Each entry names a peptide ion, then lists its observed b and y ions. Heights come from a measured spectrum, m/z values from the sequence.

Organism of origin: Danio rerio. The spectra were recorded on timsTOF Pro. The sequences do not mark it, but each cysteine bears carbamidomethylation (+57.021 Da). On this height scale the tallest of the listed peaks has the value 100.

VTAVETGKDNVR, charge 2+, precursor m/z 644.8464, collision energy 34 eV
201.123 [10] <b2>
272.160 [54] <b3>
274.187 [19] <y2>
371.229 [30] <b4>
388.230 [64] <y3>
500.271 [44] <b5>
503.257 [49] <y4>
601.319 [12] <b6>
631.352 [67] <y5>
658.341 [19] <b7>
688.374 [88] <y6>
786.436 [9] <b8>
789.421 [100] <y7>
901.463 [19] <b9>
918.464 [100] <y8>
1017.532 [81] <y9>
1088.569 [18] <y10>
1189.617 [18] <y11>

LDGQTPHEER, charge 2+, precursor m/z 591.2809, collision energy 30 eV
229.118 [48] <b2>
286.140 [5] <b3>
304.162 [26] <y2>
414.198 [18] <b4>
433.204 [20] <y3>
515.246 [10] <b5>
570.263 [23] <y4>
612.299 [15] <b6>
667.316 [100] <y5>
749.358 [17] <b7>
768.363 [49] <y6>
878.400 [13] <b8>
896.422 [20] <y7>
953.444 [10] <y8>
1007.443 [10] <b9>
1068.470 [26] <y9>

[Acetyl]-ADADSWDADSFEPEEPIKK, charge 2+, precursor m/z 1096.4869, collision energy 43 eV
300.119 [28] <b3>
415.146 [86] <b4>
485.345 [68] <y4>
502.178 [42] <b5>
614.387 [28] <y5>
688.257 [32] <b6>
743.430 [18] <y6>
803.284 [33] <b7>
840.483 [100] <y7>
874.321 [28] <b8>
969.525 [11] <y8>
989.348 [43] <b9>
1076.380 [22] <b10>
1116.594 [24] <y9>
1203.626 [47] <y10>
1318.652 [9] <y11>
1389.690 [25] <y12>
1504.717 [12] <y13>

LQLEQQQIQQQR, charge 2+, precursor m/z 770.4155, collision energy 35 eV
242.150 [100] <b2>
303.178 [46] <y2>
355.234 [50] <b3>
431.236 [12] <y3>
484.277 [49] <b4>
559.295 [50] <y4>
612.335 [35] <b5>
672.379 [42] <y5>
740.394 [44] <b6>
800.437 [28] <y6>
868.452 [12] <b7>
928.496 [82] <y7>
1056.554 [35] <y8>
1185.597 [31] <y9>
1298.681 [40] <y10>

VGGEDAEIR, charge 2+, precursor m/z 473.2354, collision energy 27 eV
214.119 [66] <b3>
417.246 [73] <y3>
458.188 [47] <b5>
488.283 [100] <y4>
603.310 [23] <y5>
732.352 [52] <y6>
771.352 [11] <b8>
789.374 [53] <y7>
846.395 [54] <y8>

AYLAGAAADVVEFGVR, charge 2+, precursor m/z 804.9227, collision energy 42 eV
235.108 [77] <b2>
331.209 [31] <y3>
419.229 [42] <b4>
476.250 [31] <b5>
478.277 [80] <y4>
547.287 [9] <b6>
607.320 [100] <y5>
618.325 [22] <b7>
689.362 [56] <b8>
706.388 [63] <y6>
804.389 [10] <b9>
805.457 [9] <y7>
903.457 [20] <b10>
920.484 [11] <y8>
991.521 [36] <y9>
1062.558 [17] <y10>
1133.595 [7] <y11>
1190.616 [43] <y12>
1261.654 [17] <y13>
1374.738 [9] <y14>

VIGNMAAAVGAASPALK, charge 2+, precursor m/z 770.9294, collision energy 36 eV
270.181 [41] <b3>
331.234 [32] <y3>
384.224 [43] <b4>
428.287 [100] <y4>
515.265 [74] <b5>
515.319 [21] <y5>
586.302 [69] <b6>
586.356 [42] <y6>
657.339 [13] <b7>
657.393 [41] <y7>
714.414 [9] <y8>
728.376 [20] <b8>
813.483 [53] <y9>
827.444 [14] <b9>
884.466 [13] <b10>
884.520 [58] <y10>
955.557 [66] <y11>
1026.540 [38] <b12>
1026.594 [39] <y12>
1157.635 [16] <y13>
1281.662 [8] <b15>

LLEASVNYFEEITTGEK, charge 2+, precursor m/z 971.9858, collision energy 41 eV
227.175 [100] <b2>
333.177 [54] <y3>
356.218 [35] <b3>
427.255 [65] <b4>
434.225 [51] <y4>
514.287 [75] <b5>
535.272 [31] <y5>
613.356 [52] <b6>
648.356 [20] <y6>
727.398 [52] <b7>
777.399 [38] <y7>
890.462 [32] <b8>
906.441 [38] <y8>
1053.510 [62] <y9>
1166.573 [15] <b10>
1216.573 [30] <y10>
1330.616 [68] <y11>

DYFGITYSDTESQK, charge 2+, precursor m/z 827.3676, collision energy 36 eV
279.098 [93] <b2>
362.203 [95] <y3>
426.166 [78] <b3>
483.187 [42] <b4>
491.246 [100] <y4>
592.294 [83] <y5>
596.271 [100] <b5>
697.319 [46] <b6>
707.321 [78] <y6>
794.353 [51] <y7>
860.383 [37] <b7>
957.416 [81] <y8>
1058.464 [69] <y9>
1171.548 [15] <y10>

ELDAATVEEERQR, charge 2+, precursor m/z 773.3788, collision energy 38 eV
303.178 [54] <y2>
358.161 [95] <b3>
429.198 [34] <b4>
459.279 [100] <y3>
500.235 [24] <b5>
588.321 [76] <y4>
601.283 [30] <b6>
700.351 [36] <b7>
717.364 [45] <y5>
829.394 [34] <b8>
846.406 [52] <y6>
945.475 [41] <y7>
1046.522 [43] <y8>
1087.479 [12] <b10>
1117.560 [11] <y9>

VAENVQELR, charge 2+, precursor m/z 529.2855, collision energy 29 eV
288.203 [28] <y2>
300.155 [17] <b3>
414.198 [14] <b4>
417.246 [31] <y3>
513.267 [7] <b5>
545.304 [100] <y4>
644.373 [26] <y5>
758.416 [47] <y6>
883.452 [2] <b8>
887.458 [37] <y7>
958.495 [19] <y8>

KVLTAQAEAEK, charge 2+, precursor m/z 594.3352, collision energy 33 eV
228.171 [37] <b2>
276.155 [18] <y2>
341.255 [18] <b3>
347.193 [42] <y3>
442.302 [25] <b4>
476.235 [27] <y4>
513.340 [18] <b5>
547.272 [43] <y5>
641.398 [11] <b6>
675.331 [44] <y6>
712.435 [17] <b7>
746.368 [79] <y7>
841.478 [40] <b8>
847.416 [94] <y8>
912.515 [19] <b9>
960.500 [100] <y9>
1041.557 [24] <b10>
1059.568 [21] <y10>

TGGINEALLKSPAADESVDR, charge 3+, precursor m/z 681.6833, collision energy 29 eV
216.098 [25] <b3>
329.182 [23] <b4>
360.662 [12] <y6^2+>
389.214 [24] <y3>
396.180 [19] <y7^2+>
431.699 [6] <y8^2+>
443.225 [17] <b5>
476.246 [41] <y4>
480.225 [100] <y9^2+>
499.287 [23] <b10^2+>
523.741 [27] <y10^2+>
542.803 [23] <b11^2+>
572.267 [12] <b6>
587.789 [72] <y11^2+>
605.289 [11] <y5>
626.848 [14] <b13^2+>
643.305 [27] <b7>
644.331 [29] <y12^2+>
662.367 [28] <b14^2+>
700.873 [31] <y13^2+>
719.880 [55] <b15^2+>
720.316 [18] <y6>
736.391 [30] <y14^2+>
756.389 [5] <b8>
791.353 [32] <y7>
800.912 [29] <y15^2+>
857.934 [44] <y16^2+>
862.390 [36] <y8>
869.473 [11] <b9>
914.476 [47] <y17^2+>
942.987 [27] <y18^2+>
959.443 [27] <y9>
971.497 [25] <y19^2+>
997.568 [13] <b10>
1046.475 [11] <y10>
1084.600 [25] <b11>
1174.570 [5] <y11>